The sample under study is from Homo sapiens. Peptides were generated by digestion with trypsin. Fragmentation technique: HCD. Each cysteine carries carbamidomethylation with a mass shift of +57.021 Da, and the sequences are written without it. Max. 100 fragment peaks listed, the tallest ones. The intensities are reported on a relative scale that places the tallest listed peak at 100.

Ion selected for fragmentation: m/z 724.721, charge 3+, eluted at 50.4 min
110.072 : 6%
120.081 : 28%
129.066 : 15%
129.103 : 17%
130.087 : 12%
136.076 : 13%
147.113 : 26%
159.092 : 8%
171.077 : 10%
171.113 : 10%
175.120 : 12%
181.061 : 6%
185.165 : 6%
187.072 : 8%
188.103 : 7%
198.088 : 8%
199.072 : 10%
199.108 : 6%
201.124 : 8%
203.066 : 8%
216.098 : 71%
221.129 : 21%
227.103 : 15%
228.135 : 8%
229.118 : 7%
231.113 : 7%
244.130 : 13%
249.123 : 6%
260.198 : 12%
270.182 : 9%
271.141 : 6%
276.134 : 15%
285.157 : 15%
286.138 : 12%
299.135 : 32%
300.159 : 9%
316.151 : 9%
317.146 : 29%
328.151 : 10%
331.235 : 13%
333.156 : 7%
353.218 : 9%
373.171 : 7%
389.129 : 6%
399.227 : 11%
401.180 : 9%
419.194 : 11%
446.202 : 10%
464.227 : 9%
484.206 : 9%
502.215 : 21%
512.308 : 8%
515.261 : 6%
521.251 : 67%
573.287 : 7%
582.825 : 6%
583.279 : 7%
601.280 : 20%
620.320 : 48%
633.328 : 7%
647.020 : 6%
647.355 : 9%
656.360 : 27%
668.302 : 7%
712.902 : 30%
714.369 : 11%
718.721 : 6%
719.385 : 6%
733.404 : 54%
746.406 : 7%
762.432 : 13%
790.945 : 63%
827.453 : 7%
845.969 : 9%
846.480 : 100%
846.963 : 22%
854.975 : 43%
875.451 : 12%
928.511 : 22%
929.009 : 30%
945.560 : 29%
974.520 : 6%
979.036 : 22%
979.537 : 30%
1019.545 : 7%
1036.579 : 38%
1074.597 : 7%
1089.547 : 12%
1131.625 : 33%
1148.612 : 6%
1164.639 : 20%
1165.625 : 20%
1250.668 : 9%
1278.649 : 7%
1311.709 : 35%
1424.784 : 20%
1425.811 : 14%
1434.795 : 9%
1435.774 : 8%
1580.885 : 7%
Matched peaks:
| m/z | ion |
|---|---|
| 120.081 | Imm-F |
| 129.103 | y1-18 |
| 130.087 | y1-17 |
| 136.076 | Imm-Y |
| 147.113 | y1 |
| 188.103 | a2 |
| 198.088 | b2-18 |
| 199.072 | b2-17 |
| 216.098 | b2 |
| 260.198 | y2 |
| 270.182 | int GVI |
| 285.157 | int QGV |
| 299.135 | b3-18 |
| 317.146 | b3 |
| 331.235 | y3 |
| 333.156 | int FQG |
| 446.202 | b4-18 |
| 582.825 | y10(2+) |
| 647.355 | y11-18(2+) |
| 656.360 | y11(2+) |
| 712.902 | y12(2+) |
| 718.721 | prec-18(3+) |
| 762.432 | y13(2+) |
| 790.945 | y14(2+) |
| 845.969 | y15-18(2+) |
| 854.975 | y15(2+) |
| 928.511 | y16(2+) |
| 929.009 | y16(2+) M+1 |
| 979.036 | y17(2+) |
| 979.537 | y17(2+) M+1 |
| 1019.545 | y9-17 |
| 1036.579 | y9 |
| 1164.639 | y10 |
| 1311.709 | y11 |
| 1424.784 | y12 |
| 1580.885 | y14 |
Shortlist:
1) TNTFQGVIFQGSIRYEALK, confident
Formula: C99H154N26O29
Calculated monoisotopic mass: 2171.1375 Da
Matched intensity: 46%
Bond coverage: 12 of 18
Protein: Uncharacterized protein KIAA0930 (KIAA0930, Q6ICG6)
Residues: 195-213
Protein's organism: Homo sapiens